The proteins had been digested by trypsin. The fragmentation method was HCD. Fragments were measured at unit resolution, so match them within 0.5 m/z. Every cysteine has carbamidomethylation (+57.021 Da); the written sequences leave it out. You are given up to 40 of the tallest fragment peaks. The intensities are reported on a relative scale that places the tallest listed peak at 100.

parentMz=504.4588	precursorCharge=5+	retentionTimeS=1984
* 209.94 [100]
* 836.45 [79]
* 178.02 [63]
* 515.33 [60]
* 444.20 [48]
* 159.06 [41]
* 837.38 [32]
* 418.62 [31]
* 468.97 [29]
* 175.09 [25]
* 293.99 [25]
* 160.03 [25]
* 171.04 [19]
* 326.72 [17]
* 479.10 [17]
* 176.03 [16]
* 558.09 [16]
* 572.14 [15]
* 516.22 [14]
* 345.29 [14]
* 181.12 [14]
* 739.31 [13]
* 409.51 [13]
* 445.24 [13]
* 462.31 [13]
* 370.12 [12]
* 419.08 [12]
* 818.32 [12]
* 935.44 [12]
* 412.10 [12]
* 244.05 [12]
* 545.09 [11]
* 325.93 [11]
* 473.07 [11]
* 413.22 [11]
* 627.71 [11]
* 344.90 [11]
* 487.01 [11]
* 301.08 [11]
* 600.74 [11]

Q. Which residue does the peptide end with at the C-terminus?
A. R, arginine.

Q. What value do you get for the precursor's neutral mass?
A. The m/z less the proton mass (1.00728), all multiplied by 5, is 2517.258 Da.

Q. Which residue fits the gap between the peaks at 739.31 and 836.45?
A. A difference of 97.14 is observed; it matches proline (P), residue mass 97.05.

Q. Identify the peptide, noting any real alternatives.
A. KSVDDYHECHLAKVPSHAVVAR
Chance of being right: 99%
Lower-ranked matches: none

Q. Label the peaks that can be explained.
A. 836.45 (y8), 515.33 (y5), 444.20 (y4), 418.62 (y8 2+), 175.09 (y1), 326.72 (y6 2+), 516.22 (y5 isotope), 345.29 (y3), 739.31 (y7), 445.24 (y4 isotope), 462.31 (y13 3+ or b11 3+), 935.44 (y9), 412.10 (b4-H2O), 545.09 (b5)

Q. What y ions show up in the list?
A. y1, y3, y4, y5, y6, y7, y8 and y9.

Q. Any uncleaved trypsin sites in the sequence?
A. 2 found, after K1 and K13.

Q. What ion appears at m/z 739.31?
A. mz=739.31; ion=y7; description=the last 7 residues (SHAVVAR), charge 1+

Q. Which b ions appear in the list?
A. b5.